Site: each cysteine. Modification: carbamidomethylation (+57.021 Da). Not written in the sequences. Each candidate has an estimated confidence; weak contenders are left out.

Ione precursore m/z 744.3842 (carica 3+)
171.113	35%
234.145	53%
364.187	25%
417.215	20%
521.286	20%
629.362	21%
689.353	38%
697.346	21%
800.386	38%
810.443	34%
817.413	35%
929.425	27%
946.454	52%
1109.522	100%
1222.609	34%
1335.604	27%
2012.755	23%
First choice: VAYSLYLAQLYEQNNQVSK
Match confidence: 0.99
Precursor mass error: +1.7 ppm
Share of listed intensity explained: 81%
Bond coverage: 9 of 18
Protein: Nephrocystin 3-like N-terminal domain-containing protein (ASPBRDRAFT_162737, A0A1L9U5M6)
Organism: Aspergillus brasiliensis
Labelled peaks:
171.113	35% (b2)
234.145	53% (y2)
364.187	25% (int. YSL)
417.215	20% (?)
521.286	20% (?)
629.362	21% (?)
689.353	38% (y6)
697.346	21% (b6)
800.386	38% (y7-NH3)
810.443	34% (b7)
817.413	35% (y7)
929.425	27% (y8-NH3)
946.454	52% (y8)
1109.522	100% (y9)
1222.609	34% (y10)
1335.604	27% (?)
2012.755	23% (?)

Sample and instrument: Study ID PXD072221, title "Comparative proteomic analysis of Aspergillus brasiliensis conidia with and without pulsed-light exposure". The analysed material came from Aspergillus brasiliensis CBS 101740. Conditions of this sample: strain: CBS 101740; material: conidia; treatment: pulsed light; dose: 1.24 J/cm2. Proteins were digested with trypsin. The instrument used was Q Exactive HF.